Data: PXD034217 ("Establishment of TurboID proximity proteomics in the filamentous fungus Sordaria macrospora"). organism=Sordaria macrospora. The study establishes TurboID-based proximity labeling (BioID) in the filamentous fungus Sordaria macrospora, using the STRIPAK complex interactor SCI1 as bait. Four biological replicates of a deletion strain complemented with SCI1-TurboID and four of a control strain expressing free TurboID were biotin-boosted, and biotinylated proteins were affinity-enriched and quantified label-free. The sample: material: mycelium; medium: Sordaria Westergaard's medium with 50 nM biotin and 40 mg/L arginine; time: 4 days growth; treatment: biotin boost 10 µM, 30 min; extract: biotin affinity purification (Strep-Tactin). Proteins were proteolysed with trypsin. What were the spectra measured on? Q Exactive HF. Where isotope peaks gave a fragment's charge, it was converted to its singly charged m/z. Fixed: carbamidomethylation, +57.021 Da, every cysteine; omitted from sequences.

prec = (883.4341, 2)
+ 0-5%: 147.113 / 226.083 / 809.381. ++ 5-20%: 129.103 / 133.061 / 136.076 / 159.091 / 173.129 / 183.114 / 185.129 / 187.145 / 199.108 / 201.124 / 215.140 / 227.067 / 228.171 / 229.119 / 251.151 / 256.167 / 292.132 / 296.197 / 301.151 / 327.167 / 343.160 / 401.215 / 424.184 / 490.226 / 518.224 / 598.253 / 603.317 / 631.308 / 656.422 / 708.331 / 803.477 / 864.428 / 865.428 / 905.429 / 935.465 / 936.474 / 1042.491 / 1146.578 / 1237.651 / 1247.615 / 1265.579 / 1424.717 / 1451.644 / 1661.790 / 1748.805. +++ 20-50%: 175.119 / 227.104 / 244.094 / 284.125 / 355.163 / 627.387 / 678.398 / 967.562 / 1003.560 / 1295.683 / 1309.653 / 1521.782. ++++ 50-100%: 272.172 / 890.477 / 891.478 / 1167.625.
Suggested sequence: DLNNPGIHSYFWFR - strong
Share of listed intensity explained: 13%
Bond coverage: 6 of 13
Order not fixed by the main ion series: D1-L2, P5-I7, S9-F13
Marked peaks:
- y10, 1309.653
- y1, 175.119
- y7, 1042.491
- imm. Y, 136.076
- a2, 201.124
- imm. W, 159.091
- y6, 905.429
- b2, 229.119
- b3, 343.160